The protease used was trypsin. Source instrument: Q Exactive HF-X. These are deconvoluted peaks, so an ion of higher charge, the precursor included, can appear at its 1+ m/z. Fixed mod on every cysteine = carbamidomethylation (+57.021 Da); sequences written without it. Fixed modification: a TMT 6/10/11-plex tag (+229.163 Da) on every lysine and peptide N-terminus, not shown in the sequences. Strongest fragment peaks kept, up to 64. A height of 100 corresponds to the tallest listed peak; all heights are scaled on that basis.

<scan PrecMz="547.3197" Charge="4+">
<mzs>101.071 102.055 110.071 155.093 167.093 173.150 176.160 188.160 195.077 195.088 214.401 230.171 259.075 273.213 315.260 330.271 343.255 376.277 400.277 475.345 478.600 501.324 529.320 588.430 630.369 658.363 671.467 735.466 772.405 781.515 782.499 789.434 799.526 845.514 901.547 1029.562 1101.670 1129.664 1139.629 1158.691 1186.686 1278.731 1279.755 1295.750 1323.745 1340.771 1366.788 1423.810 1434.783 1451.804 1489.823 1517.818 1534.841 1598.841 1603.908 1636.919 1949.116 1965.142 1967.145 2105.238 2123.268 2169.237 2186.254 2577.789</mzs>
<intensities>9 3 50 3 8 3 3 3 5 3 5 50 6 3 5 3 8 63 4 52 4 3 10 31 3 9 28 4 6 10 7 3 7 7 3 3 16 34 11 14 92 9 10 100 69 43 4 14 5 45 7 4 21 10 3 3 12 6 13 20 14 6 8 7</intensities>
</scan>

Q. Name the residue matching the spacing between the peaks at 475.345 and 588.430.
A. The residue mass of leucine or isoleucine (L/I) is 113.084, which matches the gap of 113.085.

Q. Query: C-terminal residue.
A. Lysine [K].

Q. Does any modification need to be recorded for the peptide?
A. Yes. Modification(s): oxidation on M10.

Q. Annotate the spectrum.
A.
- y1, 376.28
- y2, 475.35
- y3, 588.43
- y4, 735.47
- b1, 343.26
- b2, 400.28
- b3, 529.32
- b4, 658.36
- b5, 772.41
- b6, 1129.66
- b7, 1186.69
- b8, 1323.75
- b9, 1451.80
- b10, 1598.84
- y4-CH4SO, 671.47
- y5-CH4SO, 799.53
- b9-NH3, 1434.78
- b10-CH4SO, 1534.84
- a1, 315.26
- a3, 501.32
- a4, 630.37
- a6, 1101.67
- a7, 1158.69
- a8, 1295.75
- a9, 1423.81
- p, 2186.25
- internal GH-CO, 167.09
- internal GH, 195.09
- imm Q, 101.07
- imm E, 102.06
- imm H, 110.07
- whole tag, 230.17

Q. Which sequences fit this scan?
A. LGEENKGHQM[+15.9949]LVK, probability 99%

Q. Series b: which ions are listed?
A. b1, b2, b3, b4, b5, b6, b7, b8, b9 and b10.